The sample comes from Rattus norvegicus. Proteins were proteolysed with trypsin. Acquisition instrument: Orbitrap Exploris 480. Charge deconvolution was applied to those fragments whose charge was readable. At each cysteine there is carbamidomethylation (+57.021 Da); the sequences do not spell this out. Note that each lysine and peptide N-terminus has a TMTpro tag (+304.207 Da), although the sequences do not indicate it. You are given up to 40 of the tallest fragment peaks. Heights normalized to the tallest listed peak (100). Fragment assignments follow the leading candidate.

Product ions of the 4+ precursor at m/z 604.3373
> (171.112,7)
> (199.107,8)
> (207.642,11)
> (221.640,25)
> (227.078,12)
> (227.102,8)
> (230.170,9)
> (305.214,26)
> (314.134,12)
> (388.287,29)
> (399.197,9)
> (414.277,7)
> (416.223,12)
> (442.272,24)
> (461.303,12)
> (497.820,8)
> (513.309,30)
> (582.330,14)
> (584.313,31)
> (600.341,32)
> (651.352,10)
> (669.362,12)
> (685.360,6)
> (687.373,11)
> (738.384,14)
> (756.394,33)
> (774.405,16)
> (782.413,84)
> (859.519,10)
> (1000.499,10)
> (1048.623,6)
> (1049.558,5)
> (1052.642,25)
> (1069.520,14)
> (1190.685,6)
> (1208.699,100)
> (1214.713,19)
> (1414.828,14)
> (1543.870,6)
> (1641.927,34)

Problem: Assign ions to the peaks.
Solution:
782.413 → y8
756.394 → b5-H2O
600.341 → b3
584.313 → y6
513.309 → b2
305.214 → cleaved tag
221.640 → b1^2
442.272 → b1
1214.713 → y9
774.405 → b5
582.330 → b3-H2O
1069.520 → b8-H2O
1414.828 → y11
669.362 → b4-H2O
314.134 → int. SPE
416.223 → y4
687.373 → b4
1000.499 → b7
859.519 → int. PESLK
399.197 → y4-NH3
227.102 → int. PE
199.107 → int. PT
414.277 → a1
171.112 → int. PT-CO
1543.870 → y12
685.360 → y7

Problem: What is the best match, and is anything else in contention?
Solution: HASSSPESLKPTPAPGSR (confidence 99%)

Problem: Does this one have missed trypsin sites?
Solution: No missed sites.

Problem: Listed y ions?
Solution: y4, y6, y7, y8, y9, y11 and y12.

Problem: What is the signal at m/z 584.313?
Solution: The signal at m/z 584.313 corresponds to y6, namely the last 6 residues (PAPGSR), charge 1+.

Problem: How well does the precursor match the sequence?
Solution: -0.4 ppm, based on a calculated m/z of 604.3375.